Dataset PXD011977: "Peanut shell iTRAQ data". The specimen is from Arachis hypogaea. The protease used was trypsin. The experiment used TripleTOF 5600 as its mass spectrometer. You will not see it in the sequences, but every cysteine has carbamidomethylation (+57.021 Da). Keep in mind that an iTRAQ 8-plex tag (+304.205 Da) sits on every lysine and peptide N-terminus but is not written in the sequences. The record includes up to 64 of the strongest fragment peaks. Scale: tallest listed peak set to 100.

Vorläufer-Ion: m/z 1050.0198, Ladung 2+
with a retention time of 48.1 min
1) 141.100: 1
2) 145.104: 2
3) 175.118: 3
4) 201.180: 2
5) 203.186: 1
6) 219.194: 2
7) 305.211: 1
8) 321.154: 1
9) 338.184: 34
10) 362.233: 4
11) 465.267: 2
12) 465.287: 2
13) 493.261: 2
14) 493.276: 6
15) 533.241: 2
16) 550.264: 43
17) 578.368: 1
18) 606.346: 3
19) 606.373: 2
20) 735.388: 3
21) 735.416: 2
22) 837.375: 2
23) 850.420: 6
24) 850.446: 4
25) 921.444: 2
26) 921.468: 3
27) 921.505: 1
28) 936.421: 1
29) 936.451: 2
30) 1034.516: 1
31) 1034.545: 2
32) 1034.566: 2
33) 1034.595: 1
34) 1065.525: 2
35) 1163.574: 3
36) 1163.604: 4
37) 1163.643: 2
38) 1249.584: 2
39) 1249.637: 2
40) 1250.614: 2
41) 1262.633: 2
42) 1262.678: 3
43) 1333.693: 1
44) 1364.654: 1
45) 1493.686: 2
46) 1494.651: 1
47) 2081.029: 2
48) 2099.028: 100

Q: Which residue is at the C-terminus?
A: R (arginine).

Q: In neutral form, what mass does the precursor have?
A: Result 2098.025 Da; calc: (m/z − 1.00728) × 2.

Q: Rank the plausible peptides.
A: GMIEDALEVATDPDYR
Confidence: firm
Competing matches: n/a

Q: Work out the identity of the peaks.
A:
  175.12 y1
  338.18 y2
  550.26 y4
  837.38 y7
  936.45 y8
  533.24 y9++
  1249.58 y11
  1364.65 y12
  1493.69 y13
  362.23 b1
  493.28 b2
  735.39 b4
  850.42 b5
  921.47 b6
  1034.55 b7
  1163.60 b8
  1262.68 b9
  1333.69 b10
  321.15 y2-NH3
  465.29 a2
  578.37 a3
  2099.03 precursor
  305.21 tag ion

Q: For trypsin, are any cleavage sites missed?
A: It has none.

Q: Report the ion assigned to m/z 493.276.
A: You are looking at b2 at m/z 493.276, which corresponds to the first 2 residues (GM), charge 1+.